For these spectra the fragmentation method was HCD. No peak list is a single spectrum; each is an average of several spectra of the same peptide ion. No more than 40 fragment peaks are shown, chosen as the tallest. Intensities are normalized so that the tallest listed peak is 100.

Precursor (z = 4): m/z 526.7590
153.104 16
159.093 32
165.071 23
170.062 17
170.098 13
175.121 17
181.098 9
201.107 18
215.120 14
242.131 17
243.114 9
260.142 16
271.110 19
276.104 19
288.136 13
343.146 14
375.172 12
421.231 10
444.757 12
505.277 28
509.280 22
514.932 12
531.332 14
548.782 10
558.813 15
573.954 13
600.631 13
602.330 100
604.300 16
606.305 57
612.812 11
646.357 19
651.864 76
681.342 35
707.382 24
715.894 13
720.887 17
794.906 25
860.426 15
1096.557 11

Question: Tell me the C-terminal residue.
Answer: Arginine, i.e. R.

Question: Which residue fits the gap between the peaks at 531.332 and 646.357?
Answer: Taking the difference yields 115.025, in agreement with aspartate (D), residue mass 115.027.

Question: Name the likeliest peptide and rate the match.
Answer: WTPMNLHQAQNHDEKVR
Posterior probability: 99%

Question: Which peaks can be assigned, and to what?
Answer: [(159.093, "Imm-W"), (175.121, "y1"), (260.142, "a2"), (288.136, "b2"), (343.146, "internal-PMN"), (531.332, "y4"), (548.782, "y9 2+"), (573.954, "y14 3+"), (606.305, "y15 3+"), (612.812, "y10 2+"), (646.357, "y5"), (681.342, "y11 2+"), (794.906, "y13 2+"), (860.426, "y14 2+"), (1096.557, "y9")]

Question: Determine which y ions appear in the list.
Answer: y1, y4, y5, y9, y10, y11, y13, y14 and y15.